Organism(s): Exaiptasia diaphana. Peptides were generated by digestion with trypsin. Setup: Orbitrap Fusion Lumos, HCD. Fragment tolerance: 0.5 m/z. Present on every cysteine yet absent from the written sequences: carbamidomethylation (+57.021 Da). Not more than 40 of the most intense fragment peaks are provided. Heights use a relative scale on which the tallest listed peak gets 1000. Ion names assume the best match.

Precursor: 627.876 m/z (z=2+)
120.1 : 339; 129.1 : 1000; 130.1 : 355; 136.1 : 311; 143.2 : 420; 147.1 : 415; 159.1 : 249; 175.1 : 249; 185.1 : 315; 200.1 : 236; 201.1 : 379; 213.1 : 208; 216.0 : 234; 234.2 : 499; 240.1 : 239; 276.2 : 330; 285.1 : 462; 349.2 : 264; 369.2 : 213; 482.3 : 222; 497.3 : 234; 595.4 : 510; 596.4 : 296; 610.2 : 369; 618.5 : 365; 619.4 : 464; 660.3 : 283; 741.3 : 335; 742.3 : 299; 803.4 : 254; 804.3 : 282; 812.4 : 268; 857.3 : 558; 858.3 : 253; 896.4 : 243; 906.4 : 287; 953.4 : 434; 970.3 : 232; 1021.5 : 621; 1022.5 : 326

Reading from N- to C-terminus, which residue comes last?
K = lysine.

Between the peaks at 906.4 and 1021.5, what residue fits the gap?
Observed difference: 115.1. Matching residue: aspartate (D). Residue mass: 115.0.

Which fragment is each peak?
| m/z | ion |
|---|---|
| 147.1 | y1 |
| 234.2 | y2 |
| 349.2 | y3 |
| 660.3 | y6 |
| 369.2 | b3 |
| 482.3 | b4 |
| 595.4 | b5 |
| 906.4 | b8 |
| 1021.5 | b9 |
| 216.0 | y2-H2O |
| 129.1 | a1 or y1-H2O |
| 1022.5 | b9+i |

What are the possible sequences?
* RIVLLPVDDSK (prob. 0.99)

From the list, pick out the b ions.
b3, b4, b5, b8 and b9.

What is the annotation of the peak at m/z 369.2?
m/z 369.2 is b3: the first 3 residues (RIV), charge 1+.